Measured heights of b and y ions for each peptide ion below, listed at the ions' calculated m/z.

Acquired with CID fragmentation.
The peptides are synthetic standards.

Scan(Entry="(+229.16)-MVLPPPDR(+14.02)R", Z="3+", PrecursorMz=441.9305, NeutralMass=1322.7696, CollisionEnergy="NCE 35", Mz=np.array([173.1215, 175.1190, 230.6350, 279.1613, 327.6877, 345.2357, 361.2107, 376.2141, 432.7561, 460.2627, 482.2903, 557.3154, 573.3632, 575.3362, 654.3682, 670.4160, 751.4210, 979.5484]), int=np.array([42, 8, 2, 2, 10, 5, 6, 41, 5, 28, 3, 17, 100, 13, 15, 2, 4, 15]), annotation=["y2^2+", "y1", "y3^2+", "y4^2+", "y5^2+", "y2", "b1", "y6^2+", "y7^2+", "y3", "y8^2+", "y4", "b3", "b8^2+", "y5", "b4", "y6", "b7"])

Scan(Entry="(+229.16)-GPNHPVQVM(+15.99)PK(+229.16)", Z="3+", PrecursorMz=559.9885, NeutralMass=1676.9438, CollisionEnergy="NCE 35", Mz=np.array([237.1679, 310.6856, 318.1768, 360.2198, 366.7032, 376.2757, 416.2374, 424.2491, 473.3285, 480.2667, 498.2874, 522.3097, 529.8008, 590.8391, 603.3185, 620.3639, 635.3463, 719.4323, 831.4675, 847.4909, 946.5593, 959.5260, 1043.6121, 1058.5945]), int=np.array([1, 2, 19, 1, 9, 16, 61, 13, 100, 75, 11, 26, 31, 1, 46, 25, 80, 21, 14, 23, 2, 3, 1, 1]), annotation=["y2^2+", "y3^2+", "b4^2+", "y4^2+", "b5^2+", "y1", "b6^2+", "y5^2+", "y2", "b7^2+", "b3", "y7^2+", "b8^2+", "y8^2+", "b9^2+", "y3", "b4", "y4", "b6", "y5", "y6", "b7", "y7", "b8"])

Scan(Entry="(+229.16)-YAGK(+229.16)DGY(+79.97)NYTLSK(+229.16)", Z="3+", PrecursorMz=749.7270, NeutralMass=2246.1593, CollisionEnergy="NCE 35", Mz=np.array([376.2757, 393.2336, 439.7787, 463.3078, 464.2707, 497.2921, 521.2921, 525.8029, 576.3918, 647.3177, 677.4395, 685.3156, 704.3391, 785.8708, 836.3947, 840.5028, 863.9445, 892.4553, 892.9366, 927.9738, 936.4527, 954.5458, 993.5770, 1050.5984, 1254.5969, 1369.6238]), int=np.array([7, 8, 5, 19, 11, 100, 3, 3, 17, 9, 18, 3, 17, 20, 7, 8, 3, 18, 7, 18, 3, 6, 5, 1, 29, 2]), annotation=["y1", "b1", "b4^2+", "y2", "b2", "b5^2+", "b3", "b6^2+", "y3", "b7^2+", "y4", "y9^2+", "b8^2+", "b9^2+", "b10^2+", "y5", "y10^2+", "y11^2+", "b11^2+", "y12^2+", "b12^2+", "y6", "b5", "b6", "y8", "y9"])

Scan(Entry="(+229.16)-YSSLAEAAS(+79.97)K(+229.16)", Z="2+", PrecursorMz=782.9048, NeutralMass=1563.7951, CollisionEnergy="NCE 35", Mz=np.array([376.2757, 393.2336, 480.2656, 543.2741, 567.2976, 614.3112, 680.3817, 685.3483, 751.4188, 814.3909, 880.4614, 885.4280, 951.4985, 998.5121, 1022.5356, 1085.5441, 1172.5762, 1189.5339]), int=np.array([32, 7, 3, 6, 7, 3, 17, 23, 100, 2, 27, 5, 12, 3, 12, 2, 4, 6]), annotation=["y1", "b1", "b2", "y2", "b3", "y3", "b4", "y4", "b5", "y5", "b6", "y6", "b7", "y7", "b8", "y8", "y9", "b9"])

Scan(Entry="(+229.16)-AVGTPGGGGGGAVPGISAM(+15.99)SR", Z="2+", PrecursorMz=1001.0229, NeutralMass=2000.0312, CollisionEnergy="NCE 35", Mz=np.array([400.2757, 457.2972, 558.3448, 834.4138, 940.5049, 1068.5636, 1167.6320, 1434.7903, 1443.7009, 1601.7700]), int=np.array([20, 20, 60, 90, 10, 20, 100, 10, 70, 20]), annotation=["b2", "b3", "b4", "y8", "b10", "b12", "b13", "b16", "y17", "y19"])

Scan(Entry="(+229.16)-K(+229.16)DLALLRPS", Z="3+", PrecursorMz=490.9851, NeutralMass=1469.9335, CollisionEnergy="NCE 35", Mz=np.array([203.1026, 294.2177, 351.7312, 408.2732, 442.7636, 443.7917, 472.2878, 500.3338, 556.8758, 585.3719, 634.9264, 656.4090, 769.4930, 884.5200]), int=np.array([6, 5, 100, 15, 2, 22, 11, 25, 11, 4, 6, 16, 27, 3]), annotation=["y2", "b1^2+", "b2^2+", "b3^2+", "y8^2+", "b4^2+", "y4", "b5^2+", "b6^2+", "y5", "b7^2+", "y6", "y7", "y8"])

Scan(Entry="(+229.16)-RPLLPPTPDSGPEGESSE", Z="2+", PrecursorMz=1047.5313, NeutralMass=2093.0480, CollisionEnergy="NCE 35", Mz=np.array([386.2713, 508.1885, 596.4081, 608.8662, 652.3822, 680.8929, 709.4922, 729.4193, 734.2839, 791.3054, 793.9406, 806.5450, 822.4514, 878.3374, 886.9727, 903.5977, 930.4886, 974.0047, 993.3643, 1004.6454, 1090.4171, 1191.4647, 1216.7251, 1288.5176, 1303.7572, 1360.7786, 1385.5703, 1498.6544, 1586.8740, 1708.7913]), int=np.array([12, 5, 8, 19, 1, 3, 64, 2, 7, 3, 33, 3, 6, 27, 33, 1, 12, 12, 2, 20, 18, 3, 68, 4, 4, 6, 100, 4, 2, 11]), annotation=["b1", "y5", "b3", "b9^2+", "b10^2+", "b11^2+", "b4", "b12^2+", "y7", "y8", "b13^2+", "b5", "b14^2+", "y9", "b15^2+", "b6", "b16^2+", "b17^2+", "y10", "b7", "y11", "y12", "b9", "y13", "b10", "b11", "y14", "y15", "b13", "y17"])

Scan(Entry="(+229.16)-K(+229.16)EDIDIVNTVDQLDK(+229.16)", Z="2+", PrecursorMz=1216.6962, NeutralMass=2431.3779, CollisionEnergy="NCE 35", Mz=np.array([376.2757, 491.3027, 587.4281, 604.3867, 636.3842, 693.4056, 716.4707, 732.4453, 743.9295, 831.4976, 847.4723, 850.9772, 915.0065, 944.5817, 946.5406, 971.5485, 1029.0620, 1047.5884, 1059.6086, 1161.6312, 1172.6927, 1260.6997, 1271.7611, 1373.7838, 1385.8041, 1486.8517, 1488.8107, 1585.9202, 1601.8948, 1700.9471, 1716.9218, 1829.0056, 1845.9644, 1942.0897]), int=np.array([34, 10, 14, 7, 3, 2, 15, 61, 2, 80, 18, 5, 3, 12, 7, 4, 11, 10, 100, 26, 22, 14, 26, 65, 12, 5, 15, 12, 49, 85, 9, 10, 7, 5]), annotation=["y1", "y2", "b1", "y3", "b7^2+", "b8^2+", "b2", "y4", "b9^2+", "b3", "y5", "b11^2+", "b12^2+", "b4", "y6", "b13^2+", "b14^2+", "y7", "b5", "y8", "b6", "y9", "b7", "y10", "b8", "b9", "y11", "b10", "y12", "b11", "y13", "b12", "y14", "b13"])

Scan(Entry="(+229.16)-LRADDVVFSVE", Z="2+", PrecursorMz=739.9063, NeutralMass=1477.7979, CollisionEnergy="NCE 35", Mz=np.array([247.1288, 334.1609, 343.2543, 400.7268, 450.2610, 481.2293, 499.3554, 573.3295, 580.2977, 616.8455, 666.3797, 679.3661, 685.4194, 800.4464, 899.5148, 998.5832, 1136.5582, 1145.6516, 1232.6836, 1331.7521]), int=np.array([4, 2, 9, 21, 6, 5, 27, 53, 1, 100, 35, 1, 19, 19, 12, 32, 5, 20, 10, 1]), annotation=["y2", "y3", "b1", "b5^2+", "b6^2+", "y4", "b2", "b8^2+", "y5", "b9^2+", "b10^2+", "y6", "b4", "b5", "b6", "b7", "y10", "b8", "b9", "b10"])

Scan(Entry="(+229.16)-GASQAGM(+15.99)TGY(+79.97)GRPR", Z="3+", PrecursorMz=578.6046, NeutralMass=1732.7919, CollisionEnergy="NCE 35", Mz=np.array([175.1190, 214.6400, 243.1508, 272.1717, 287.1917, 358.2288, 364.6656, 393.1763, 428.2728, 443.7002, 445.2608, 485.2943, 517.2179, 545.7286, 573.3194, 644.3565, 645.2765, 688.7925, 701.3780, 724.3110, 728.3240, 731.8210, 780.3474, 785.3454, 848.4134, 886.3931, 949.4611, 1006.4825, 1033.4285, 1090.4500]), int=np.array([7, 3, 24, 32, 9, 12, 4, 22, 9, 32, 16, 37, 23, 100, 22, 45, 16, 6, 78, 5, 22, 63, 10, 71, 13, 54, 4, 1, 3, 4]), annotation=["y1", "y3^2+", "y4^2+", "y2", "b1", "b2", "y5^2+", "y6^2+", "y3", "y7^2+", "b3", "y4", "y8^2+", "y9^2+", "b4", "b5", "y11^2+", "y12^2+", "b6", "y13^2+", "y5", "b12^2+", "b13^2+", "y6", "b7", "y7", "b8", "b9", "y8", "y9"])

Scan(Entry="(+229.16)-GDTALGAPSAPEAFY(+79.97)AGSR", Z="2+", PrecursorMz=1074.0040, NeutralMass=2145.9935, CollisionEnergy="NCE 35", Mz=np.array([390.2096, 402.2186, 503.2663, 574.3034, 633.2392, 687.3875, 744.4089, 780.3076, 787.3560, 815.4460, 851.3447, 912.4988, 980.3873, 999.5308, 1077.4401, 1148.4772, 1235.5093, 1296.6633, 1332.5620, 1367.7004, 1403.5991, 1460.6206, 1514.7688, 1573.7046, 1644.7418, 1745.7894, 1757.7985, 1828.8356, 1972.8892]), int=np.array([2, 21, 10, 23, 4, 30, 52, 6, 18, 100, 25, 3, 5, 18, 17, 13, 18, 14, 79, 5, 5, 27, 5, 9, 3, 12, 2, 2, 1]), annotation=["y4", "b2", "b3", "b4", "y5", "b5", "b6", "y6", "y15^2+", "b7", "y7", "b8", "y8", "b9", "y9", "y10", "y11", "b12", "y12", "b13", "y13", "y14", "b14", "y15", "y16", "y17", "b15", "b16", "b18"])

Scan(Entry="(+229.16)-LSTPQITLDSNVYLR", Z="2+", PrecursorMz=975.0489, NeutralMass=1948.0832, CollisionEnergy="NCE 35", Mz=np.array([343.2543, 430.2863, 433.7220, 451.2664, 531.3340, 550.3348, 664.3777, 751.4097, 756.4453, 866.4366, 869.5294, 979.5208, 1080.5684, 1083.6611, 1193.6525, 1198.6881, 1285.7201, 1321.7111, 1399.7631, 1418.7638, 1498.8314, 1519.8115, 1606.8435, 1661.8948, 1774.9789]), int=np.array([10, 14, 2, 2, 25, 2, 2, 100, 16, 10, 21, 4, 29, 6, 11, 63, 2, 3, 4, 88, 5, 13, 34, 3, 5]), annotation=["b1", "b2", "y7^2+", "y3", "b3", "y4", "y5", "y6", "b5", "y7", "b6", "y8", "y9", "b8", "y10", "b9", "b10", "y11", "b11", "y12", "b12", "y13", "y14", "b13", "b14"])

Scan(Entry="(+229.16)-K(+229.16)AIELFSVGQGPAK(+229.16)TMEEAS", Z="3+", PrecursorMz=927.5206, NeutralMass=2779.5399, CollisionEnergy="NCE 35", Mz=np.array([329.7362, 386.2783, 435.1722, 450.7996, 507.3416, 548.2813, 566.2126, 580.8758, 587.4281, 596.8077, 624.3918, 625.3184, 658.4652, 667.2603, 673.9260, 689.3477, 702.4368, 717.8585, 766.4661, 767.3926, 771.5493, 794.9768, 810.9087, 843.5032, 879.0217, 884.4429, 900.5919, 1013.6760, 1024.5182, 1057.6506, 1062.0482, 1095.5553, 1097.5668, 1108.1746, 1160.7444, 1173.6947, 1192.6082, 1238.2161, 1247.7764, 1249.6295, 1302.7373, 1338.2559, 1346.8448, 1377.6881, 1403.8662, 1434.7096, 1531.9248, 1533.7781, 1588.9463, 1620.8101, 1767.8784]), int=np.array([3, 4, 2, 27, 27, 1, 3, 21, 9, 13, 59, 15, 5, 6, 22, 7, 46, 12, 100, 24, 7, 91, 11, 10, 18, 13, 37, 12, 12, 54, 1, 4, 2, 9, 16, 12, 40, 11, 10, 41, 5, 1, 12, 5, 9, 30, 9, 6, 6, 4, 1]), annotation=["b2^2+", "b3^2+", "y4", "b4^2+", "b5^2+", "y8^2+", "y5", "b6^2+", "b1", "y9^2+", "b7^2+", "y10^2+", "b2", "y6", "b8^2+", "y11^2+", "b9^2+", "y12^2+", "b10^2+", "y13^2+", "b3", "b11^2+", "y14^2+", "b12^2+", "b13^2+", "y15^2+", "b4", "b5", "y7", "b14^2+", "y18^2+", "y8", "y19^2+", "b15^2+", "b6", "b16^2+", "y9", "b17^2+", "b7", "y10", "b18^2+", "b19^2+", "b8", "y11", "b9", "y12", "b10", "y13", "b11", "y14", "y15"])

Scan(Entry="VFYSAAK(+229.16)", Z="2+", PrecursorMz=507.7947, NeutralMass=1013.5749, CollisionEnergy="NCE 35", Mz=np.array([247.1441, 376.2757, 384.7263, 410.2074, 447.3128, 458.2605, 497.2395, 518.3500, 568.2766, 605.3820, 639.3137, 768.4453]), int=np.array([14, 47, 34, 12, 100, 7, 12, 25, 46, 29, 24, 33]), annotation=["b2", "y1", "y5^2+", "b3", "y2", "y6^2+", "b4", "y3", "b5", "y4", "b6", "y5"])